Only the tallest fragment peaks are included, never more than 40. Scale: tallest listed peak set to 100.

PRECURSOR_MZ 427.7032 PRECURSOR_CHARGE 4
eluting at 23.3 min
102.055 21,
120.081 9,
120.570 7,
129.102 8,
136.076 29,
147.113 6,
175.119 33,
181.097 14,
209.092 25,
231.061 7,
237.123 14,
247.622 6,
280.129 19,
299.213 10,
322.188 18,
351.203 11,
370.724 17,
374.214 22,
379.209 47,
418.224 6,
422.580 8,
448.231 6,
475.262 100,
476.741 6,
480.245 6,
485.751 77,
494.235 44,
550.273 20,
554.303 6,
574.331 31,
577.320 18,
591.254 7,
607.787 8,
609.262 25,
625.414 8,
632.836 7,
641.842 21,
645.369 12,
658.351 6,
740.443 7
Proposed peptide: KRQVLDDDEDDGFR
Confidence in the match: 99%
Chemical formula: C70H110N22O28
Calculated monoisotopic mass: 1706.7860 Da
Precursor error: -1.3 ppm
From protein: Condensin complex subunit dpy-26 (dpy-26, G5EGE9)
Precursor neutral mass: 1706.784 Da
Ions assigned: 175.119: y1, 322.188: y2, 379.209: y3, 494.235: y4, 247.622: y4^2, 609.262: y5, 625.414: b5, 740.443: b6, 370.724: b6^2, 485.751: b8^2, 550.273: b9^2, 607.787: b10^2, 591.254: y5-18, 476.741: b8-18^2, 231.061: internal DD, 102.055: E immonium, 120.081: F immonium

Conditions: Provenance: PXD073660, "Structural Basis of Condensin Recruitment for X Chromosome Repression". Species: Caenorhabditis elegans. Recorded for this sample: treatment: BS3 cross-linking; dose: 0.5 mM BS3; extract: in-gel trypsin digest of cross-linked bands. Peptides were generated by digestion with trypsin. Measurements were performed with Orbitrap Ascend as the instrument.